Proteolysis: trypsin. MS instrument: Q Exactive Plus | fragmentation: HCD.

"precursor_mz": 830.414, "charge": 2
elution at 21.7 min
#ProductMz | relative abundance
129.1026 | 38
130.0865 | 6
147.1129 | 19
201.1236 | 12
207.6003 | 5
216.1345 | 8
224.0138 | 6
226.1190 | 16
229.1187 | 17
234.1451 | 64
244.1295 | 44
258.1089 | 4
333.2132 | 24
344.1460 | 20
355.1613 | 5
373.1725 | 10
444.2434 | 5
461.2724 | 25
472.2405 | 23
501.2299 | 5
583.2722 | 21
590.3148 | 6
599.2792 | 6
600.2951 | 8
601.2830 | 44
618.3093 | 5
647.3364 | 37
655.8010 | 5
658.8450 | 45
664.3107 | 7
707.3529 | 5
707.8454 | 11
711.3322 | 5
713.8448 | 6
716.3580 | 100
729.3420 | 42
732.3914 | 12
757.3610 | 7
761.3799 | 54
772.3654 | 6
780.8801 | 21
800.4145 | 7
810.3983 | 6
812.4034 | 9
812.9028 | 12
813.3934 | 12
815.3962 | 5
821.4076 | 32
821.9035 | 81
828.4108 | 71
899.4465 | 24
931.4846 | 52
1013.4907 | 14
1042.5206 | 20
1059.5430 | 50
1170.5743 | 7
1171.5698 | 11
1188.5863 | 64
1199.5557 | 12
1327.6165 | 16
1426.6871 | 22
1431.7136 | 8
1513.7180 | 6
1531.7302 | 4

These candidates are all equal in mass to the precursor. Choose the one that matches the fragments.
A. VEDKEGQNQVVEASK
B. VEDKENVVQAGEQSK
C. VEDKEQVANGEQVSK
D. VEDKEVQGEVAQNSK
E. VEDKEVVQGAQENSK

Which one? C, VEDKEQVANGEQVSK. The counts of b and y ions that match are 16 for A, 16 for B, 29 for C, 17 for D and 16 for E.

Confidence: very high
Fragment ions: 129.1026 (y1-H2O); 130.0865 (y1-NH3); 147.1129 (y1); 201.1236 (a2); 216.1345 (y2-H2O); 229.1187 (b2); 234.1451 (y2); 244.1295 (internal-DK); 258.1089 (internal-EQ); 333.2132 (y3); 344.1460 (b3); 355.1613 (internal-EDK-H2O); 373.1725 (internal-EDK); 444.2434 (y4-NH3); 461.2724 (y4); 472.2405 (b4); 501.2299 (internal-DKEQ); 583.2722 (b5-H2O); 590.3148 (y5); 601.2830 (b5); 647.3364 (y6); 655.8010 (b12-NH3++); 658.8450 (y12++); 664.3107 (b12++); 707.3529 (y13-H2O++); 707.8454 (y13-NH3++); 711.3322 (b6-H2O); 713.8448 (b13++); 716.3580 (y13++); 729.3420 (b6); 757.3610 (b14++); 761.3799 (y7); 772.3654 (y14-NH3++); 780.8801 (y14++); 800.4145 (a7); 810.3983 (b7-H2O); 815.3962 (y8-NH3); 821.4076 (precursor-H2O++); 821.9035 (precursor-NH3++); 828.4108 (b7); 899.4465 (b8); 931.4846 (y9); 1013.4907 (b9); 1042.5206 (y10-NH3); 1059.5430 (y10); 1170.5743 (y11-H2O); 1171.5698 (y11-NH3); 1188.5863 (y11); 1199.5557 (b11); 1327.6165 (b12); 1426.6871 (b13); 1431.7136 (y13); 1513.7180 (b14)